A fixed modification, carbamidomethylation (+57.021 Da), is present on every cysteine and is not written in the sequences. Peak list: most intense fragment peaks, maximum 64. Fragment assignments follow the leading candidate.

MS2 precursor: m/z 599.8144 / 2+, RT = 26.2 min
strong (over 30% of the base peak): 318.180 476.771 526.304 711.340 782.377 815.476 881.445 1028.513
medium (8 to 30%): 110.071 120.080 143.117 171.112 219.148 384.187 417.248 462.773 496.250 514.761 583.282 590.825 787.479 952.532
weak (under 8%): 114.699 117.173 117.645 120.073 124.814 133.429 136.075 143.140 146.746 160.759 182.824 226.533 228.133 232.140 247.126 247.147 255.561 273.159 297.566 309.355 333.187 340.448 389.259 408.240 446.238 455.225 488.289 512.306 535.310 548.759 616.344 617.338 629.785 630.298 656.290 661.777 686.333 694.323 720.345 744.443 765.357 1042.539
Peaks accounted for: {"Imm-F": 120.08, "Imm-Y": 136.08, "a2": 143.12, "b2": 171.11, "y2": 232.14, "b3": 318.18, "y3": 333.19, "b4": 417.25, "int FVAQ": 446.24, "b5": 488.29, "y4": 496.25, "y9++": 514.76, "y5": 583.28, "b6": 616.34, "y6": 711.34, "y7-NH3": 765.36, "y7": 782.38, "y8": 881.45, "y9": 1028.51}
Assignment: AVFVAQSYTGR - 99%
Elemental formula: C54H83N15O16 | Monoisotopic mass: 1197.6142 Da | Share of listed intensity explained: 46% | Protein: Electron transfer flavoprotein subunit alpha (etfA, A0A0D8FSW0) | Location: 88-98 | Taxon: Ferrimicrobium acidiphilum | Measured neutral mass: 1197.614 Da | Specificity: one end was not made by the enzyme | Residues the ladder does not order: A1-V2, G10-R11

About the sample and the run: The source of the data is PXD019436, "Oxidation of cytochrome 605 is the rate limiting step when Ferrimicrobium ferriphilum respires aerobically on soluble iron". The origin of the sample is Ferrimicrobium acidiphilum DSM 19497. Conditions of this sample: strain: DSM 19497; material: cells. Enzyme: trypsin. These are HCD spectra acquired on Orbitrap Fusion.